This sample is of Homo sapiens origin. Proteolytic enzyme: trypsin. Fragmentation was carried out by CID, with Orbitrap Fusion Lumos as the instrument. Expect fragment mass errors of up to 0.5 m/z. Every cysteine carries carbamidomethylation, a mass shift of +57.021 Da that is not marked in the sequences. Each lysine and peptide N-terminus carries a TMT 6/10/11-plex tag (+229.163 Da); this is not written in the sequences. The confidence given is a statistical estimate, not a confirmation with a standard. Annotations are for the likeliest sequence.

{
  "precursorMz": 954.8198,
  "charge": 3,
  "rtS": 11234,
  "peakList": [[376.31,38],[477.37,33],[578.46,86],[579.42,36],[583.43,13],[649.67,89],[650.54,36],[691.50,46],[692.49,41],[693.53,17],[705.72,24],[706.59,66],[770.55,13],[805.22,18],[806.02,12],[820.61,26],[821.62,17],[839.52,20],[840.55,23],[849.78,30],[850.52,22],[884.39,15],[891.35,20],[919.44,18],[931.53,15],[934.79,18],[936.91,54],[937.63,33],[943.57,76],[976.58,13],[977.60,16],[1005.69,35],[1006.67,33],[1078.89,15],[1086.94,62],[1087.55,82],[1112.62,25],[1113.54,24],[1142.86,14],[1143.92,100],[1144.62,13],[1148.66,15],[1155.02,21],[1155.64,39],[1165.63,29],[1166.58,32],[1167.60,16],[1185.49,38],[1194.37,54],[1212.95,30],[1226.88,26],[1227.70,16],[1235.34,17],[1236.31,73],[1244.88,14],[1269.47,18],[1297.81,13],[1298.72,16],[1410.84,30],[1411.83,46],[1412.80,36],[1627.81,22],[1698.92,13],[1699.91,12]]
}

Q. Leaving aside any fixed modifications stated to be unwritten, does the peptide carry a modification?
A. Yes, report oxidation on M1.

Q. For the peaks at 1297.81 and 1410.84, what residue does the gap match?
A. The gap equals 113.03 and corresponds to leucine or isoleucine (L/I), which has a residue mass of 113.08.

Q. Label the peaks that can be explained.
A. 376.31 [y1], 477.37 [y2], 578.46 [y3], 583.43 [y8(2+)], 691.50 [y4], 805.22 [b12-18(2+)], 820.61 [y5], 821.62 [y5 iso1], 839.52 [b5], 840.55 [b13-18(2+)], 849.78 [b13(2+)], 931.53 [y6-17], 1005.69 [y7], 1086.94 [b17(2+)], 1112.62 [b7], 1142.86 [y18(2+)], 1148.66 [y8-17], 1165.63 [y8], 1235.34 [b20-18(2+) or y20-17(2+)], 1297.81 [b9], 1410.84 [b10]

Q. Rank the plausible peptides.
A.
- M[Oxidation]TTLFCINALSEACGQEITTK (prob. 99%)